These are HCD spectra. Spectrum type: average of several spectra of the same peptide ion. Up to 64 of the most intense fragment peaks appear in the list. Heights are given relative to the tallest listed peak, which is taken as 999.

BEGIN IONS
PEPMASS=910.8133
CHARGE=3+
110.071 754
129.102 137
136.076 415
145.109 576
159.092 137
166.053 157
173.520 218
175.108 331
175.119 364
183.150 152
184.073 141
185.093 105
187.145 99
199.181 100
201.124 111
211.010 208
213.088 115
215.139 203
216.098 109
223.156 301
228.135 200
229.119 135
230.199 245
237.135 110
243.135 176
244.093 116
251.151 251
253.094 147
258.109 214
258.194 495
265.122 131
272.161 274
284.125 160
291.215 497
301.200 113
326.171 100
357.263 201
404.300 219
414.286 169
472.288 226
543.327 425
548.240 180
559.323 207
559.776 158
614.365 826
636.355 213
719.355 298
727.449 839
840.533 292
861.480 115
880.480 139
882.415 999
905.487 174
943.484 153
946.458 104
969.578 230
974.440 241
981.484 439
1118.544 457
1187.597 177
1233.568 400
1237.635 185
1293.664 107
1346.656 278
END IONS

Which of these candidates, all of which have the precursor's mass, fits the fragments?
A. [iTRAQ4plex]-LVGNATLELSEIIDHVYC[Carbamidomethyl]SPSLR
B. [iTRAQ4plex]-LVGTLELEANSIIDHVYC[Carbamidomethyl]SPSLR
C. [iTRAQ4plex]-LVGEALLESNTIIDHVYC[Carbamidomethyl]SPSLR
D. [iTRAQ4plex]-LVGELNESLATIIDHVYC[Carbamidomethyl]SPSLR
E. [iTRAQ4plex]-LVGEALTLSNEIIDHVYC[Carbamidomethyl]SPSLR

Result: C, [iTRAQ4plex]-LVGEALLESNTIIDHVYC[Carbamidomethyl]SPSLR. Matched b and y fragment ions: 14 for A, 14 for B, 19 for C, 15 for D and 17 for E.

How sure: 99%
Matched peaks: 110.071 = imm. H; 136.076 = imm. Y; 145.109 = cleaved tag; 175.119 = y_1; 185.093 = int. SP; 187.145 = int. TI-28; 201.124 = int. SL; 215.139 = int. TI; 216.098 = int. NT; 228.135 = y_4-17(2+); 229.119 = int. ID; 230.199 = a_1; 237.135 = int. HV; 243.135 = int. LE; 253.094 = int. DH; 258.109 = int. GEA; 258.194 = b_1; 357.263 = b_2; 414.286 = b_3; 472.288 = y_4; 543.327 = b_4; 559.323 = y_5; 559.776 = y_9(2+); 614.365 = b_5; 719.355 = y_6; 727.449 = b_6; 840.533 = b_7; 882.415 = y_7; 969.578 = b_8; 981.484 = y_8; 1118.544 = y_9; 1187.597 = y_21(2+); 1233.568 = y_10; 1346.656 = y_11